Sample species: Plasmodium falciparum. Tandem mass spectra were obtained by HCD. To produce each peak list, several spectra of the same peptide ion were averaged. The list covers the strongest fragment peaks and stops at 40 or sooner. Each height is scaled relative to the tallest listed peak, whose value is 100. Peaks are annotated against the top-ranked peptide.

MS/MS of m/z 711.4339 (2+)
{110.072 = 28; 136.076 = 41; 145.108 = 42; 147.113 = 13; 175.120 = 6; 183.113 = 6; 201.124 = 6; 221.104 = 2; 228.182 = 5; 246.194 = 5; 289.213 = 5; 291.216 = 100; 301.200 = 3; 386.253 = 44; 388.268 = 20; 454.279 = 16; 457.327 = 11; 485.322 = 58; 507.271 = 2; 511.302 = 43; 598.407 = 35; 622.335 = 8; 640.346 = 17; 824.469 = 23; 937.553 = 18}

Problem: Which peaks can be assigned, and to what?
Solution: 291.216 is y1 +K[+144.1021]; 454.279 is y2 +Y; 511.302 is y3 +G; 640.346 is y4 +E; 824.469 is y6 +IA; 937.553 is y7 +L; 386.253 is b2 +[+144.1021]-LQ; 485.322 is b3 +V; 598.407 is b4 +L; 622.335 is y4-H2O; 457.327 is a3; 136.076 is immonium Y; 145.108 is intact tag

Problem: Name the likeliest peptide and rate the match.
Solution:
1. [+144.1021]-LQVLIAEGYK[+144.1021]: 99%

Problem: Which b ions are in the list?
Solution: b2, b3 and b4.